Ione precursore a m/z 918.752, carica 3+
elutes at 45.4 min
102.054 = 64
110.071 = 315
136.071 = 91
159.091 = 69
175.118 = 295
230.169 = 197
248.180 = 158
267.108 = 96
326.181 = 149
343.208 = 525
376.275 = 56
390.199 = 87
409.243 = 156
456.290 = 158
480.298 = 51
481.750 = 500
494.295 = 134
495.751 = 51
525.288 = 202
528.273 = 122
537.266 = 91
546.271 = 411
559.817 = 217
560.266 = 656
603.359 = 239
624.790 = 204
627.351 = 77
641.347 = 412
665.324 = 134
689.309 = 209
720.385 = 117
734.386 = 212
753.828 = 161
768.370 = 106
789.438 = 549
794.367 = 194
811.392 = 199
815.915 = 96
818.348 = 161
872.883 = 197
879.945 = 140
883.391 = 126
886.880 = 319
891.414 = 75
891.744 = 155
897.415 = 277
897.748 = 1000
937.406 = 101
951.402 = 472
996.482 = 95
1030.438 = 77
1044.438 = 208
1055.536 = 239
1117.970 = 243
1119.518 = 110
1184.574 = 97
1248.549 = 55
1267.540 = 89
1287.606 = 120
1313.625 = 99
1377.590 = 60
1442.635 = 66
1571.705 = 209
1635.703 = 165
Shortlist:
1. [TMT6plex]-C[Carbamidomethyl]FQEM[Oxidation]LEEEEEHEWFIPAR 0.99
Formula: C119[13C]4H177N28[15N]O39S2; Backbone bonds with an ion: 13 of 18; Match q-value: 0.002; From protein: Polyadenylate-binding protein-interacting protein 2 (PAIP2, Q9BPZ3); Position in protein: 60-78; Species: Homo sapiens; Neutral mass: 2753.234 Da; Residues the ladder does not order: M5-E7, H12-E13, P17-A18
Marked peaks: 102.05 is imm(E) | 110.07 is imm(H) | 159.09 is imm(W) | 175.12 is y_1+ | 230.17 is whole tag | 326.18 is y_3-NH3+ | 343.21 is y_3+ | 390.20 is b_1+ | 456.29 is y_4+ | 528.27 is y_8++ | 537.27 is b_2+ | 603.36 is y_5+ | 665.32 is b_3+ | 789.44 is y_6+ | 794.37 is b_4+ | 897.42 is parent-CH4SO+++ | 1055.54 is y_8+ | 1184.57 is y_9+ | 1313.63 is y_10+ | 1571.71 is y_12+ | 1635.70 is b_11-CH4SO+

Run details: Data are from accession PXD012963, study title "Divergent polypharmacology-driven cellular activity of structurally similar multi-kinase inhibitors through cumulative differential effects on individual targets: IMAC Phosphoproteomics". The biological material was derived from Homo sapiens. Experimental condition: strain: NCI-H1155; material: cells; health: lung cancer cell line; dose: 1 µM; time: 3 h; extract: IMAC phosphopeptide enrichment; tmt channels: DMSO vehicle, foretinib, cabozantinib (duplicates each). Proteins were proteolysed with trypsin. The instrument in this experiment was Q Exactive.